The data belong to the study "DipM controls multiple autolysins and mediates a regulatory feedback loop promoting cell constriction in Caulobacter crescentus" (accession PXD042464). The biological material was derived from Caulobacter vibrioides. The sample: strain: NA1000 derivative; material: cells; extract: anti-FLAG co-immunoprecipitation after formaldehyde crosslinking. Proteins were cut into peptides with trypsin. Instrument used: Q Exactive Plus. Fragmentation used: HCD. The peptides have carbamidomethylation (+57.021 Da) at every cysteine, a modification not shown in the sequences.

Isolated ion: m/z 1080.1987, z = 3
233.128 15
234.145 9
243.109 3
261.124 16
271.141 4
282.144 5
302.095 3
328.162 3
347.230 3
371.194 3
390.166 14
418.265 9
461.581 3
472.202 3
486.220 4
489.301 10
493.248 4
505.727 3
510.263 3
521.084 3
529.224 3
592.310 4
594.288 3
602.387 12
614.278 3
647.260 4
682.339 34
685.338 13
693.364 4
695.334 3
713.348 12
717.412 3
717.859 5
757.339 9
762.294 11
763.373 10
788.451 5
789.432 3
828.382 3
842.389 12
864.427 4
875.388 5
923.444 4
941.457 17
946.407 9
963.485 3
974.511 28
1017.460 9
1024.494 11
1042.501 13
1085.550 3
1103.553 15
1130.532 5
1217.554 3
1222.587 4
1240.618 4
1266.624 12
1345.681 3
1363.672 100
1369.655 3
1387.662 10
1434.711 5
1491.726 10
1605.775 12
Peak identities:
m/z 234.15: y2
m/z 347.23: y3
m/z 418.27: y4
m/z 489.30: y5
m/z 602.39: y6
m/z 717.41: y7
m/z 788.45: y8
m/z 974.51: y10
m/z 1103.55: y11
m/z 1266.62: y12
m/z 1363.67: y13
m/z 682.34: y13(2+)
m/z 1434.71: y14
m/z 717.86: y14(2+)
m/z 1491.73: y15
m/z 1605.78: y16
m/z 371.19: b4
m/z 486.22: b5
m/z 614.28: b6
m/z 713.35: b7
m/z 842.39: b8
m/z 941.46: b9
m/z 1042.50: b10
m/z 1240.62: b12
m/z 1387.66: b13
m/z 1085.55: y11-H2O
m/z 1345.68: y13-H2O
m/z 695.33: b7-H2O
m/z 923.44: b9-H2O
m/z 1024.49: b10-H2O
m/z 1222.59: b12-H2O
m/z 1369.66: b13-H2O
m/z 233.13: int(PY-CO)
m/z 243.11: int(NGA)
m/z 261.12: int(PY)
m/z 271.14: int(VNG)
m/z 390.17: int(PYE)
m/z 472.20: int(EDQV)
m/z 493.25: int(PTFF)
m/z 592.31: int(PTFFV)
Candidate: AIGEDQVEVTPTFFVNGAPYEGEADLAALSK
Conf.: 99%
PTMs: none; Monoisotopic mass: 3237.5718 Da; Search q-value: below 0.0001; Species: Caulobacter vibrioides; Measured neutral mass: 3237.574 Da; Order not fixed by the main ion series: A1-E4, P11-T12, F14-V15, G22-E23, S30-K31